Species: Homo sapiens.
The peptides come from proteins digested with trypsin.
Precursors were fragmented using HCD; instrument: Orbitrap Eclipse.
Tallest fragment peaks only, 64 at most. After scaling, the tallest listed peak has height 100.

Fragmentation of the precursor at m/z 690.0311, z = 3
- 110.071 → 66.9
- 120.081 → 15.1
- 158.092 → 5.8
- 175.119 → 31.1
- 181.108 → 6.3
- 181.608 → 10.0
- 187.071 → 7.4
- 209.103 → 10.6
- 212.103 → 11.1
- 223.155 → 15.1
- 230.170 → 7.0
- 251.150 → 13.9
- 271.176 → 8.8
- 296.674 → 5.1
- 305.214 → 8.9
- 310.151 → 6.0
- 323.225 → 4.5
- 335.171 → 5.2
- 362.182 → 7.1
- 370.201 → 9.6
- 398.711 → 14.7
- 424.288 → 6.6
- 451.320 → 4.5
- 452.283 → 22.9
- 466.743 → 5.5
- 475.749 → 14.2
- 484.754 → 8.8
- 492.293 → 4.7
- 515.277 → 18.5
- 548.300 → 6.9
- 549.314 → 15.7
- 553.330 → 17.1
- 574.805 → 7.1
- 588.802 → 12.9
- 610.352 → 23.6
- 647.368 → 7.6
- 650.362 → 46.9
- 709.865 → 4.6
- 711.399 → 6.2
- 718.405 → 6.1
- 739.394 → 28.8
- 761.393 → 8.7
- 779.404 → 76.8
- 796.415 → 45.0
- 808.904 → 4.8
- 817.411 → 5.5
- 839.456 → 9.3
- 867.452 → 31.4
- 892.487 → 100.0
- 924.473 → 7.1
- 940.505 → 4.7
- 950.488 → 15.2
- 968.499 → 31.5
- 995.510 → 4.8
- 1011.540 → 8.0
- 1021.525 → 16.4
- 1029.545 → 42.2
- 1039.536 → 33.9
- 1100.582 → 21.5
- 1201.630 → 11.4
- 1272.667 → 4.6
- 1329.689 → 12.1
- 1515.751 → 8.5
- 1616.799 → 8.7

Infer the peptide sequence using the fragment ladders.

Neutral precursor mass: 2067.071 Da, from m/z 690.0311 at charge 3+.

The y-ion series, read from the C-terminus, with a start of 19.018 (water plus a proton):
y1 175.119: +156.101 = R
y(n) 492.293: +317.174 = an unresolved gap
y(n) 549.314: +57.021 = G
y(n) 650.362: +101.048 = T
y(n) 779.404: +129.042 = E
y(n) 892.487: +113.083 = L/I
y(n) 1029.545: +137.058 = H
y(n) 1100.582: +71.037 = A
y(n) 1201.630: +101.048 = T
y(n) 1272.667: +71.037 = A
y(n) 1329.689: +57.022 = G
y(n) 1515.751: +186.062 = a gap, perhaps W, or A + D, or E + G
y(n) 1616.799: +101.048 = T
What is left from the last y ion to MH+: 451.28 = F with the terminal +304.21

b-ion ladder, read starting at the N-terminus, from a single proton (1.007):
b1 452.283: +451.276 = F with the terminal +304.21
b2 553.330: +101.047 = T
b3 610.352: +57.022 = G
b4 739.394: +129.042 = E
b5 796.415: +57.021 = G
b6 867.452: +71.037 = A
b7 968.499: +101.047 = T
b8 1039.536: +71.037 = A

Partial sequence: (+304.21)-FTGEGATAHLETG[gap 317.174]R. Read L as L or I.

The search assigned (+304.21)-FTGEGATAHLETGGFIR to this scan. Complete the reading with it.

317.174 = GFI (calculated 317.174)
Total: 2067.071 Da calculated, 2067.071 Da from the precursor.

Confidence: 99%
Assignments:
110.071  Imm-H
120.081  Imm-F
158.092  y1-NH3
175.119  y1
181.108  internal AH-CO
187.071  internal GE
209.103  internal AH
223.155  internal HL-CO
251.150  internal HL
271.176  y2-NH3
305.214  tag ion
310.151  internal TAH
424.288  a1
452.283  b1
492.293  y4
515.277  y9^2+
549.314  y5
553.330  b2
588.802  b9^2+
610.352  b3
650.362  y6
709.865  b11^2+
711.399  a4
739.394  b4
761.393  y7-H2O
779.404  y7
796.415  b5
808.904  y16^2+
817.411  b14^2+
839.456  a6
867.452  b6
892.487  y8
940.505  a7
950.488  b7-H2O
968.499  b7
1011.540  y9-H2O
1021.525  b8-H2O
1029.545  y9
1039.536  b8
1100.582  y10
1201.630  y11
1272.667  y12
1329.689  y13
1515.751  y15
1616.799  y16